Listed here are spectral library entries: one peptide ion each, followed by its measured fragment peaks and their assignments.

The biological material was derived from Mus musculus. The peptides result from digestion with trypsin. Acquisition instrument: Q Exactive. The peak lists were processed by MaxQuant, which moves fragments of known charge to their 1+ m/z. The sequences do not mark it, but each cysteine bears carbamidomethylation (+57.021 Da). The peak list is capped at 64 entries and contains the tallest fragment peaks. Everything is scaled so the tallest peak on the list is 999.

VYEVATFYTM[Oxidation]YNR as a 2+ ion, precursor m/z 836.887
120.081:54 (imm F)
133.779:16
136.076:951 (imm Y)
136.991:16
149.263:16
158.093:18 (y1-NH3)
175.119:119 (y1)
183.113:44
201.124:72 (internal EV-CO)
229.119:40 (internal EV)
230.987:21
235.145:999 (a2)
263.139:731 (b2)
265.120:61 (internal YT)
272.134:28 (y2-NH3)
289.159:60 (y2)
293.115:413 (internal YE)
365.185:58
392.184:501 (b3)
434.242:27
452.225:33 (y3)
477.226:26
489.186:29
509.248:73
636.305:44
700.304:39 (y5)
766.601:27
774.779:30
784.291:53
799.379:169 (y6-CH4SO)
946.437:283 (y7-CH4SO)
1010.444:59 (y7)
1047.487:443 (y8-CH4SO)
1111.488:62 (y8)
1118.526:430 (y9-CH4SO)
1254.922:34
1346.658:75
How sure: almost certain, 99%

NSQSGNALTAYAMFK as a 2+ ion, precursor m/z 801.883
114.484:160
120.081:842 (imm F)
125.178:150
129.102:881 (y1-H2O)
130.086:394 (y1-NH3)
136.076:999 (imm Y)
147.113:701 (y1)
169.097:188
171.149:318
173.128:440
174.088:556 (a2)
175.120:545
185.164:251
196.077:401
201.124:311
202.082:415 (b2)
207.114:848 (internal AY-CO)
216.099:409 (internal SQ)
227.176:269
235.107:766 (internal AY)
239.568:235
265.245:299
269.717:254
294.181:535 (y2)
300.535:279
313.116:753 (b3-NH3)
330.139:321 (b3)
373.735:489
425.223:806 (y3)
496.261:598 (y4)
500.910:447
565.551:351
659.316:319 (y5)
712.441:705
784.283:668
831.413:958 (y7)
912.552:391
969.304:400
1129.563:472 (y10)
1395.532:388
How sure: almost certain, 99%

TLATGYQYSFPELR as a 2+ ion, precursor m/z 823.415
114.996:14
120.081:62 (imm F)
136.076:302 (imm Y)
136.084:15
143.117:19
145.097:31 (internal AT-CO)
173.092:35 (internal AT)
175.119:251 (y1)
187.144:999 (a2)
189.004:19
193.098:37
193.878:18
212.104:25
215.139:404 (b2)
219.116:34
222.960:19
227.103:21 (internal PE)
230.111:28
240.135:22
247.110:28
248.117:21
264.134:40 (internal YQ-CO)
268.166:23 (b3-H2O)
286.177:48 (b3)
288.203:293 (y2)
292.128:53 (internal YQ)
322.141:38 (internal TGY)
349.151:42 (internal GYQ)
397.560:27
411.167:27
453.677:25
497.275:120 (y4-NH3)
514.301:248 (y4)
558.558:27
661.368:41 (y5)
748.402:249 (y6)
784.321:63
889.754:34
911.465:485 (y7)
1039.525:256 (y8)
1202.592:41 (y9)
1203.547:31
1259.604:184 (y10)
1360.656:44 (y11)
1431.698:38 (y12)
1432.671:46
How sure: almost certain, 99%

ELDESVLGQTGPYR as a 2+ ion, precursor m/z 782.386
110.072:22
112.850:17
120.081:44
121.985:19
136.076:95 (imm Y)
138.341:20
141.102:25
142.961:21
153.323:34
154.263:24
175.119:194 (y1)
197.129:221
199.072:45 (internal ES-H2O)
215.139:334 (a2)
216.825:37
217.082:59 (internal ES)
225.124:178 (b2-H2O)
229.118:46 (internal LD)
230.238:45
245.078:309 (internal DE)
281.113:31
298.140:33
314.099:262 (internal DES-H2O)
332.111:65 (internal DES)
335.797:31
340.152:268 (b3-H2O)
358.158:34 (b3)
396.276:79
396.322:34
418.206:34 (y3-NH3)
435.234:44 (y3)
455.544:33
469.196:31 (b4-H2O)
475.229:48 (y4-NH3)
492.257:143 (y4)
512.887:33
538.215:34
575.291:31 (y5-H2O)
593.308:156 (y5)
704.353:54
762.368:57
778.387:999 (y7)
784.299:67
891.474:733 (y8)
929.772:36
990.538:256 (y9)
1077.561:233 (y10)
1206.617:66 (y11)
1280.094:44
1375.537:44
1603.025:41
How sure: almost certain, 99%